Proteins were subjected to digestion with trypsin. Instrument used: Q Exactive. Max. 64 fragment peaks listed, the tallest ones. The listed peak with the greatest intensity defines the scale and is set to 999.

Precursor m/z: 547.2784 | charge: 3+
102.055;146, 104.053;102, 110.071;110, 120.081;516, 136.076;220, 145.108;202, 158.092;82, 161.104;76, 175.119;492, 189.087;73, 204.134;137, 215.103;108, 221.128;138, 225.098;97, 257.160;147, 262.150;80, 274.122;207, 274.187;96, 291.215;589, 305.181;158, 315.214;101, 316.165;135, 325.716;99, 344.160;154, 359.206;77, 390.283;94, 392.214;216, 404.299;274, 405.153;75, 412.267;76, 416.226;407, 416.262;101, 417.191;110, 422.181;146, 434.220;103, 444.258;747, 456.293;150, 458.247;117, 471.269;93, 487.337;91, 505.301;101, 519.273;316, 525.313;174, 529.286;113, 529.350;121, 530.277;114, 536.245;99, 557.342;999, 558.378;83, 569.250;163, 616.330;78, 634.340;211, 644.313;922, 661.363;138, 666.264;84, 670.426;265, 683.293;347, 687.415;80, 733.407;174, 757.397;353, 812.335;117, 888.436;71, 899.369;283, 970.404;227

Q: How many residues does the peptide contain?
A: 13 residues long.

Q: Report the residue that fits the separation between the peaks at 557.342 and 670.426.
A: Gap: 113.084 | Match: leucine or isoleucine (L/I) | Residue mass: 113.084

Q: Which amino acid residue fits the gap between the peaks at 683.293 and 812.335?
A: Observed 129.042, residue mass 129.043, matched to glutamate (E).

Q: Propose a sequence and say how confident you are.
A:
1. [iTRAQ4plex]-GLELIASENFC[Carbamidomethyl]SR 99%

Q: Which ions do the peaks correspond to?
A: 175.119 y1 +R | 262.150 y2 +S | 422.181 y3 +C[Carbamidomethyl] | 569.250 y4 +F | 683.293 y5 +N | 812.335 y6 +E | 899.369 y7 +S | 970.404 y8 +A | 315.214 b2 +[iTRAQ4plex]-GL | 444.258 b3 +E | 557.342 b4 +L | 670.426 b5 +I | 158.092 y1-NH3 | 405.153 y3-NH3 | 666.264 y5-NH3 | 416.262 a3 | 529.350 a4 | 102.055 imm(E) | 120.081 imm(F) | 145.108 whole tag

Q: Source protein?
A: Serine hydroxymethyltransferase, mitochondrial (Shmt2, Q9CZN7), residues 70 to 82.